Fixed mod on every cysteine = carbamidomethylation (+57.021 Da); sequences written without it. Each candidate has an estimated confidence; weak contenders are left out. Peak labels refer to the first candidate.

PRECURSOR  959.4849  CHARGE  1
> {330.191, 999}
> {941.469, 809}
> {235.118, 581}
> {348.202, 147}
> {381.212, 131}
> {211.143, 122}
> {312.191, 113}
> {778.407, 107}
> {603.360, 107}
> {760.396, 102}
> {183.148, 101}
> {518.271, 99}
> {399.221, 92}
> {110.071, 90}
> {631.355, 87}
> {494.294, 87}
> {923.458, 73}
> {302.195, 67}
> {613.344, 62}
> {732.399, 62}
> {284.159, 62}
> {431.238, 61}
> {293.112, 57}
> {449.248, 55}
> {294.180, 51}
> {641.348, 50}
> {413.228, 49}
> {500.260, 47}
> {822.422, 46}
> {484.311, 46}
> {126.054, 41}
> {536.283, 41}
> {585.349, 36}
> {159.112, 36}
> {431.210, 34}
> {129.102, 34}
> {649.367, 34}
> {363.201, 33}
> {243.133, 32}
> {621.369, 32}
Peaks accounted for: 941.469 (parent-H2O), 235.118 (b2), 348.202 (b3), 211.143 (PI internal), 312.191 (PIT internal), 778.407 (b7), 760.396 (b7-H2O), 183.148 (PI-CO internal), 518.271 (b5-H2O), 399.221 (PITS internal), 110.071 (imm(H)), 631.355 (b6-H2O), 431.238 (b4-H2O), 293.112 (y2-H2O), 449.248 (b4), 294.180 (PIT-H2O internal), 641.348 (PITSIE internal), 822.422 (y7), 536.283 (b5), 431.210 (TSIE internal), 649.367 (b6), 243.133 (IE internal), 621.369 (a6)
Leading candidate: HPITSIEY, 99%
Modifications: none; Elemental formula: C44H66N10O14; Calculated mass: 958.4760 Da; Mass error: +1.7 ppm; Source protein: Protein unc-13 homolog D (UNC13D, Q70J99); Neutral mass: 958.478 Da

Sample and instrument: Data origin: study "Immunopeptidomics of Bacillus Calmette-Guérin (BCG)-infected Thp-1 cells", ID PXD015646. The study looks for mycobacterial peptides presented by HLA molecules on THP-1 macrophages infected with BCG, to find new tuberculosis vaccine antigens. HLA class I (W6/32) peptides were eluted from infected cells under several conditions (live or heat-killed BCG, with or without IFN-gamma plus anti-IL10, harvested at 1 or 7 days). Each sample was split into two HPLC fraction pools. The sample: organism: Homo sapiens infected with Mycobacterium bovis BCG; strain: THP-1; material: macrophage-like cells (PMA-differentiated); treatment: infection with BCG-GFP; extract: HLA class I-bound peptides (W6/32 immunoprecipitation); fraction: pooled odd HPLC fractions. Digestion protocol: none (no protease). The mass spectrometer was Orbitrap Fusion Lumos.